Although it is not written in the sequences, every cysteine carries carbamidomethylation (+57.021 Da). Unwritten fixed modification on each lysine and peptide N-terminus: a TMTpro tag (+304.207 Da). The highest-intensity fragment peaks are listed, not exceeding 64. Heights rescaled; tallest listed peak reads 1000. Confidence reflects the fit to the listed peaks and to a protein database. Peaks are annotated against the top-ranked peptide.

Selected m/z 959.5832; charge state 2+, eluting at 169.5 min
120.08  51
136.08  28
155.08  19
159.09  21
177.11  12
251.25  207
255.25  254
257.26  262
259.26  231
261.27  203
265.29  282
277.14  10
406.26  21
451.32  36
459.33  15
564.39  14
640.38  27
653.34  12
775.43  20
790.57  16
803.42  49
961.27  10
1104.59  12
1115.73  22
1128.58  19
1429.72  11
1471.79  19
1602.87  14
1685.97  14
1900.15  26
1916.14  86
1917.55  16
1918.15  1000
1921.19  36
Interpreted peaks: y_1 (451.32); y_2 (564.39); y_4 (790.57); y_7 (1115.73); b_1 (406.26); b_4 (803.42); b_7 (1128.58); a_4 (775.43); parent (1918.15); immonium F (120.08); immonium Y (136.08)
Sequence: TFSYPLDLLLK 0.90
Modified residues: only the fixed ones; Chemical formula: C80[13C]14H150N14[15N]4O23; Calculated mass: 1917.1472 Da; Mass error: +2.4 ppm; Intensity explained: 41%; Cleavages seen: 5 of 10; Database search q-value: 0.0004; Organism: Cricetulus griseus; Neutral mass: 1917.152 Da

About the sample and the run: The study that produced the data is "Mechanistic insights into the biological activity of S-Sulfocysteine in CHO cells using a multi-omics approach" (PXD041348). The sample derives from Cricetulus griseus. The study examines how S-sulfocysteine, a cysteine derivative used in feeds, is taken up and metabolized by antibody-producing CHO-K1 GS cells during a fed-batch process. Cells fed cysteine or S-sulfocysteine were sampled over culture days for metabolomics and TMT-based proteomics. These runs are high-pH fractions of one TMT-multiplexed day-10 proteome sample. Conditions of this sample: run type: fraction series; strain: CHO-K1 GS; material: cells; extract: tryptic peptides, high pH reversed-phase fraction; fraction: fraction 4. The peptides come from proteins digested with trypsin. The spectra were recorded on timsTOF Pro.